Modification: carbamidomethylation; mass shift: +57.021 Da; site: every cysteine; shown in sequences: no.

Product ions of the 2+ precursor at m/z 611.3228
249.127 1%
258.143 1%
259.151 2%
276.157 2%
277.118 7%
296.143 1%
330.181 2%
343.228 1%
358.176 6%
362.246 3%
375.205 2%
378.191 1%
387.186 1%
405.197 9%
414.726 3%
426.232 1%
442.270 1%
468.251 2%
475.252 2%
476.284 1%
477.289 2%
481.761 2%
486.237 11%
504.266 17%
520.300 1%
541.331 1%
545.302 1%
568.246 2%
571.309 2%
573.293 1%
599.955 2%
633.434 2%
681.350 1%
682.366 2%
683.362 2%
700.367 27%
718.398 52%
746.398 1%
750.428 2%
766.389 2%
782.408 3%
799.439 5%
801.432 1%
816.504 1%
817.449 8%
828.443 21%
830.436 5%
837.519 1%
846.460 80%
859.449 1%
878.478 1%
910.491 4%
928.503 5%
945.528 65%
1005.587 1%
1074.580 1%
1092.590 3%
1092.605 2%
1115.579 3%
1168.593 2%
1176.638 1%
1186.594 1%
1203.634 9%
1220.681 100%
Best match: EFVQK[hydroxyisobutyryl]VEEK (confidence 90%)
Molecular formula: C55H88N12O19 | Calculated mass: 1220.6289 Da | Precursor mass error: +1.8 ppm | Share of listed intensity explained: 66% | Bonds covered: 7 of 8 | Source protein: Choline-phosphate cytidylyltransferase A (Pcyt1a, P49586) | Position in protein: 262-270 | Taxon: Mus musculus | Observed mass: 1220.631 Da
Ion assignments:
- a2, 249.127
- y2-H2O, 258.143
- y2, 276.157
- b2, 277.118
- b3-H2O, 358.176
- int. FVQ, 375.205
- y3-H2O, 387.186
- y3, 405.197
- y6-H2O++, 414.726
- int. VQK[hydroxyisobutyryl], 442.270
- b4-H2O, 486.237
- y4, 504.266
- int. VQK[hydroxyisobutyryl]V, 541.331
- int. QK[hydroxyisobutyryl]VE, 571.309
- b5-H2O, 700.367
- y5, 718.398
- b6-H2O, 799.439
- b6, 817.449
- y6-H2O, 828.443
- y6, 846.460
- y7-NH3, 928.503
- y7, 945.528
- y8-H2O, 1074.580
- y8, 1092.590

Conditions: The sample analysed here came from Mus musculus. Recorded for this sample: material: kidney. Digestion: trypsin. MS/MS acquired on timsTOF Pro. Multiply charged fragments may be listed at their singly charged m/z, since the data were charge-deconvoluted.